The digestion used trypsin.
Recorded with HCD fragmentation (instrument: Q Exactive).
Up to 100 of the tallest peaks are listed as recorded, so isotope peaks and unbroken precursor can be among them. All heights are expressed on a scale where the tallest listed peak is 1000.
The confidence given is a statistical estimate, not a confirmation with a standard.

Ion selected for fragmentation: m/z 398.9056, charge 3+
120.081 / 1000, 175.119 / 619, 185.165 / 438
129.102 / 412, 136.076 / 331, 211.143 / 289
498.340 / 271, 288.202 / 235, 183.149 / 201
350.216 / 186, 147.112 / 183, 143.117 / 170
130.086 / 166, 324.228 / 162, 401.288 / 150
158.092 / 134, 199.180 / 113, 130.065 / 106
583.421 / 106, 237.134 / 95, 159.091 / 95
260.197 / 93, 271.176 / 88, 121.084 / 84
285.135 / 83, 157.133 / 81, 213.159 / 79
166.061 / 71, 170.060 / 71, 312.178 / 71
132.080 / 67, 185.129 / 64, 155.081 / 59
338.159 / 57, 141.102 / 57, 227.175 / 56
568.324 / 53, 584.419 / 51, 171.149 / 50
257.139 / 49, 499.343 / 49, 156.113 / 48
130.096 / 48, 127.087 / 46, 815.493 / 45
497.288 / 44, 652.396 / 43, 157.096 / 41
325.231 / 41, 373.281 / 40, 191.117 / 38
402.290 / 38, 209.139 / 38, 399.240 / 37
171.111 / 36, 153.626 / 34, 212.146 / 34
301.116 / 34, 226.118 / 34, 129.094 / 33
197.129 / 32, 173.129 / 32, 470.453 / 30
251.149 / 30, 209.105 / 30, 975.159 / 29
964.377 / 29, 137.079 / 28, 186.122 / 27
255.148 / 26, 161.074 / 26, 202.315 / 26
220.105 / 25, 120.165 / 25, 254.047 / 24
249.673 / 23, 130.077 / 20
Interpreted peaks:
- Imm-F, 120.081
- Imm-F iso1, 121.084
- y1-NH3, 158.092
- y1, 175.119
- PL-CO internal, 183.149
- a2, 185.165
- LL-CO internal, 199.180
- VH-CO internal, 209.139
- PL internal, 211.143
- PL internal iso1, 212.146
- b2, 213.159
- LL internal, 227.175
- VH internal, 237.134
- y4^2, 249.673
- HF-CO internal, 257.139
- y2-NH3, 271.176
- HF internal, 285.135
- y2, 288.202
- PLL internal, 324.228
- PLL internal iso1, 325.231
- b3, 350.216
- y3, 401.288
- y3 iso1, 402.290
- b4, 497.288
- y4, 498.340
- y4 iso1, 499.343
- b5, 568.324
Ranking:
#1 LVHFAEPLLR [0.99]
PTMs: none
Molecular formula: C57H91N15O13
Calculated monoisotopic mass: 1193.6921 Da
Bonds covered: 8 of 9
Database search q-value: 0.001